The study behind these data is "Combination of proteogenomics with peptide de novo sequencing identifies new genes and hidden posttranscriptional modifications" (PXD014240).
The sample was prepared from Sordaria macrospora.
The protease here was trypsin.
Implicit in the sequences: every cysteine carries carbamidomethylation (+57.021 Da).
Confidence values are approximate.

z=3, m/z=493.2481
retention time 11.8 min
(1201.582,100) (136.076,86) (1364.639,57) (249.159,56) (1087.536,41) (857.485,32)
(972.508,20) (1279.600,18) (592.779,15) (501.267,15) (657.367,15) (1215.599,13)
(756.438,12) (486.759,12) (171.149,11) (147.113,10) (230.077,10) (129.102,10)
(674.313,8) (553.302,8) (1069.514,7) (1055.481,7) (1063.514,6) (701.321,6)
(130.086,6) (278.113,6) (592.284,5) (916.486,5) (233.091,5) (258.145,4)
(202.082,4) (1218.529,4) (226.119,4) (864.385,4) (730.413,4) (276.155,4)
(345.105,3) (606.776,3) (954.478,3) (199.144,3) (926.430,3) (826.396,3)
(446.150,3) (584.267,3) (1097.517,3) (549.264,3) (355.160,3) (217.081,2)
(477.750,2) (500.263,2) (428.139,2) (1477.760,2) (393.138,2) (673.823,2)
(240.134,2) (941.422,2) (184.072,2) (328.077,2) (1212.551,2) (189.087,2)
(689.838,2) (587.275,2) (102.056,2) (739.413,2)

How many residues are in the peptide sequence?
It has 12 residues.

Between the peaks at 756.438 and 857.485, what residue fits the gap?
Delta = 101.047; match: threonine (T) (residue mass 101.048).

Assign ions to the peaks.
147.11 -> y1 +K; 276.16 -> y2 +E; 501.27 -> y4 +PQ; 657.37 -> y5 +R; 756.44 -> y6 +V; 857.49 -> y7 +T; 972.51 -> y8 +D; 486.76 -> y8^2+; 1087.54 -> y9 +D; 1201.58 -> y10 +N; 1364.64 -> y11 +Y; 129.10 -> y1-18; 130.09 -> y1-17; 258.15 -> y2-18; 739.41 -> y6-17; 477.75 -> y8-18^2+; 592.28 -> y10-18^2+; 673.82 -> y11-18^2+; 674.31 -> y11-17^2+; 249.16 -> a2; 189.09 -> int. DT-28; 202.08 -> int. ND-28; 217.08 -> int. DT; 226.12 -> int. PQ; 230.08 -> int. ND; 278.11 -> int. YN; 345.11 -> int. NDD; 355.16 -> int. PQE; 393.14 -> int. YND; 446.15 -> int. NDDT; 102.06 -> E immonium; 136.08 -> Y immonium

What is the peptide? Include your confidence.
LYNDDTVRPQEK
Chance of being right: 0.99

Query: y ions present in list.
y1, y2, y4, y5, y6, y7, y8, y9, y10 and y11.

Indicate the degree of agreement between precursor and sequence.
The deviation from the calculated m/z of 493.2476 is +1.1 ppm.

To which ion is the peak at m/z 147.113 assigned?
m/z 147.113, ion y1, the last residue (K), charge 1+.

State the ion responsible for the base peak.
Peak at m/z 1201.582, assigned y10: the last 10 residues (NDDTVRPQEK), charge 1+.